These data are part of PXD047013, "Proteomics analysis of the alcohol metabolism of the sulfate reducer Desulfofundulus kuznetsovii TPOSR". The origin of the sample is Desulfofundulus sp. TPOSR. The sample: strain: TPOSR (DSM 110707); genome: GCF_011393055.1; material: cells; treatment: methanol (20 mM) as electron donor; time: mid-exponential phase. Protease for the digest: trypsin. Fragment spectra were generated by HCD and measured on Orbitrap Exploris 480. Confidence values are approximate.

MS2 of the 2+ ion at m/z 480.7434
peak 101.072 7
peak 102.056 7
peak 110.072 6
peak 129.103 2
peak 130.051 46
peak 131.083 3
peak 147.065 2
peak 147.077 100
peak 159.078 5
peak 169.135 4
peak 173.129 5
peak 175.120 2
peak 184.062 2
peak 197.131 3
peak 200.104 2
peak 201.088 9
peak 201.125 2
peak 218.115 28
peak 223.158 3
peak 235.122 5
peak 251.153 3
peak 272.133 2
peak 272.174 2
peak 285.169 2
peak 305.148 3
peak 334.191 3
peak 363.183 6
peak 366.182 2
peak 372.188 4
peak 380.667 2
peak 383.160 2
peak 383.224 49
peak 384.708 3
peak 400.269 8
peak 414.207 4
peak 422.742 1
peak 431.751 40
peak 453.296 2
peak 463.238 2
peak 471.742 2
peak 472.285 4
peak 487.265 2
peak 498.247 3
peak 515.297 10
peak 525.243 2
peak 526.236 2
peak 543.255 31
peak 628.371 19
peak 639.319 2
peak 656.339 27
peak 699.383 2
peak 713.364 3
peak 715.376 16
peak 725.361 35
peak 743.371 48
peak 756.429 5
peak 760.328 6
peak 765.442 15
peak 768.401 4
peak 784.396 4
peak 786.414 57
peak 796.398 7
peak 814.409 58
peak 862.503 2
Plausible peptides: {"RQEELSAQ": "high"}
PTMs: none | Mass error: +5.2 ppm | Share of listed intensity explained: 69% | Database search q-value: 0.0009 | Order taken from the database: R1-Q2
Fragment annotation:
mz,ion
101.07,Q immonium
102.06,E immonium
130.05,y1-NH3
131.08,internal-SA-CO
147.08,y1
159.08,internal-SA
173.13,internal-LS-CO
200.10,y2-H2O
201.09,y2-NH3
201.13,internal-LS
218.12,y2
272.13,b4++
285.17,b2
305.15,y3
363.18,b6-H2O++
372.19,b6++
414.21,b3
471.74,precursor-H2O++
525.24,b4-H2O
543.26,b4
639.32,b5-NH3
656.34,b5
715.38,a6
725.36,b6-H2O
743.37,b6
786.41,a7
796.40,b7-H2O
814.41,b7